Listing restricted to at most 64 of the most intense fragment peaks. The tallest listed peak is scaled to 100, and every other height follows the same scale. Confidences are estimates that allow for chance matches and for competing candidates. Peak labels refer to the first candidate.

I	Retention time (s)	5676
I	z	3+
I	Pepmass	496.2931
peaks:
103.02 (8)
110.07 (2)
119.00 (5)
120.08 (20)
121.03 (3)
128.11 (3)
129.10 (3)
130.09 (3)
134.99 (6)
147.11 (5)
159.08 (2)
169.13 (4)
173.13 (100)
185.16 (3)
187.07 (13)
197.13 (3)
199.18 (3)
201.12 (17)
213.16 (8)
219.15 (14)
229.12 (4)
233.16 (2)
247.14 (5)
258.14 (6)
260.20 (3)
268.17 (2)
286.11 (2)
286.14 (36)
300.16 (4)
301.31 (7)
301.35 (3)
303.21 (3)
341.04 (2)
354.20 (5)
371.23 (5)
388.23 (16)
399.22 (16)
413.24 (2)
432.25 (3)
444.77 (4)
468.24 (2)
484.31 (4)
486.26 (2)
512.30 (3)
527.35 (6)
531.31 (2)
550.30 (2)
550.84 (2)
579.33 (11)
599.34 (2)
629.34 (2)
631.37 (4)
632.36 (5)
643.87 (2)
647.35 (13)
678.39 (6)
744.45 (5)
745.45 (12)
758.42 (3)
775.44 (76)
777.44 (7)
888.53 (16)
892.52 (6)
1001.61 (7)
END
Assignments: 147.11 = y1 +K, 303.21 = y2 +R, 432.25 = y3 +E, 579.33 = y4 +F, 678.39 = y5 +V, 775.44 = y6 +P, 388.23 = y6++, 888.53 = y7 +L, 444.77 = y7++, 1001.61 = y8 +L, 550.84 = y9++ +V, 643.87 = y11++ +GE, 201.12 = b2 +SL, 258.14 = b3 +G, 486.26 = b5 +EV, 599.34 = b6 +L, 129.10 = y1-H2O, 130.09 = y1-NH3, 758.42 = y6-NH3, 468.24 = b5-H2O, 173.13 = a2, 159.08 = int GE-CO, 169.13 = int PV-CO, 185.16 = int VL-CO, 187.07 = int GE, 197.13 = int PV, 213.16 = int VL, 219.15 = int VF-CO, 229.12 = int EV, 247.14 = int VF, 286.14 = int GEV, 300.16 = int LGE, 399.22 = int LGEV, 629.34 = int PVFER, 120.08 = F immonium
Candidate: SLGEVLLPVFERK (prob. 99%)
Calculated monoisotopic mass: 1485.8555 Da
Mass error: +1.3 ppm
Backbone bonds with an ion: 11 of 12
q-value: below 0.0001
Organism: Mus musculus
Measured neutral mass: 1485.857 Da

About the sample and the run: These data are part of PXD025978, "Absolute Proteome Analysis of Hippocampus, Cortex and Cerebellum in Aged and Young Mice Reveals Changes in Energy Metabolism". The sample comes from Mus musculus. Sample conditions: strain: C57BL/10J; extract: SDS lysate, MED FASP LysC and trypsin digest. The peptides come from proteins digested with trypsin. How were the spectra acquired? On Q Exactive HF, using HCD.